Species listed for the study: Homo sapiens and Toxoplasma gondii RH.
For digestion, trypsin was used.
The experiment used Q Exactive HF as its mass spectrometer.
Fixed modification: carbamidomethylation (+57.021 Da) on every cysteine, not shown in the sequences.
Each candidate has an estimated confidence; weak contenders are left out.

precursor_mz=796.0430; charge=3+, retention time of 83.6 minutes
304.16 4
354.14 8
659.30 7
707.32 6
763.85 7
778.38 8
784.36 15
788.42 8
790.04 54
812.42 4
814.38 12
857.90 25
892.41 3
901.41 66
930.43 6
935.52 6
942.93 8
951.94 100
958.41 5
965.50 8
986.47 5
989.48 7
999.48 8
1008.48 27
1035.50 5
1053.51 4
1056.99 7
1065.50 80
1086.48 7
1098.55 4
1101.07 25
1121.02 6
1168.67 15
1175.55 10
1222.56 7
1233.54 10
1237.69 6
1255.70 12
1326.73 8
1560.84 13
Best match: QQNLTSSTLYFQCRPEEER 0.99
Chemical formula: C100H156N30O36S | Calculated mass: 2385.1019 Da | Precursor error: +2.2 ppm | Explained intensity: 71% | Backbone bonds with an ion: 10 of 18 | Source protein: SAG-related sequence protein SRS48K (TGVEG_441960, V4YIR2) | Position in protein: 138-156 | Species: Toxoplasma gondii | Observed mass: 2385.107 Da | Residues the ladder does not order: Y10-R14, P15-E17, E18-R19
Annotation: 304.16 [y(2)]; 354.14 [b(3)-NH3]; 659.30 [y(5)]; 707.32 [y(10)^2]; 763.85 [y(11)^2]; 790.04 [precursor-H2O^3]; 814.38 [y(12)^2]; 857.90 [y(13)^2]; 892.41 [y(14)-H2O^2]; 901.41 [y(14)^2]; 942.93 [y(15)-H2O^2]; 951.94 [y(15)^2]; 958.41 [y(7)-NH3]; 999.48 [y(16)-H2O^2]; 1008.48 [y(16)^2]; 1056.99 [y(17)-NH3^2]; 1065.50 [y(17)^2]; 1121.02 [y(18)-NH3^2]; 1233.54 [y(9)-NH3]